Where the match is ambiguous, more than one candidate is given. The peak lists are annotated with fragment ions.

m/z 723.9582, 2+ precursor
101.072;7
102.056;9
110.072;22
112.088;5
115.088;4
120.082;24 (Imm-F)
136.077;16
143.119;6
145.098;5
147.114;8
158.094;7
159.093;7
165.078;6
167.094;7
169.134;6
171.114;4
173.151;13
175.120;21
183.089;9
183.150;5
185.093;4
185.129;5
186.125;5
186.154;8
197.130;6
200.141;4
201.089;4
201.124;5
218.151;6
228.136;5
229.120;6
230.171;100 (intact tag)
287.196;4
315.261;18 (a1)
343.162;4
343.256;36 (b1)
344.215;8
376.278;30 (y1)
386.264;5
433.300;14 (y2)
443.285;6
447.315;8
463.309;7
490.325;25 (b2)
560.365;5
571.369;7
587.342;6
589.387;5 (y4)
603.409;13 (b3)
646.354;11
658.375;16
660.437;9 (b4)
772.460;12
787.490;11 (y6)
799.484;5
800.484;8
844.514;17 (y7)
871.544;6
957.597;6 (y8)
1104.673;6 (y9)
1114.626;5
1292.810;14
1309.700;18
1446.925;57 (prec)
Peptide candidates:
* (+229.16)-LFLGPTGVGK(+229.16)	99%
Modified residues: a TMT 6/10/11-plex tag on the N-terminus and a TMT 6/10/11-plex tag on K10; Molecular formula: C63[13C]8H117N13[15N]2O16; Calculated monoisotopic mass: 1445.9012 Da; Mass error: +0.5 ppm; Share of listed intensity explained: 50%; Bonds covered: 7 of 9; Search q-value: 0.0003; Observed mass: 1445.902 Da; Order taken from the database: P5-T6, G7-V8

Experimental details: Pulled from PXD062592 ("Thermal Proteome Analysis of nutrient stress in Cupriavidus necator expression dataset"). Sample origin: Cupriavidus necator H16. The study examines how Cupriavidus necator H16 responds to nitrogen limitation, which induces PHA bioplastic production. Cells were grown 48 h in minimal gluconate medium with full or limited ammonium. They were compared by expression proteomics and by TMT-labelled thermal proteome profiling of intact cells across a heat gradient. Conditions of this sample: strain: H16; material: cells. Peptides were produced with trypsin as the protease. Acquisition instrument: Q Exactive. Fragments with a clear isotope pattern were recalculated as singly charged ions.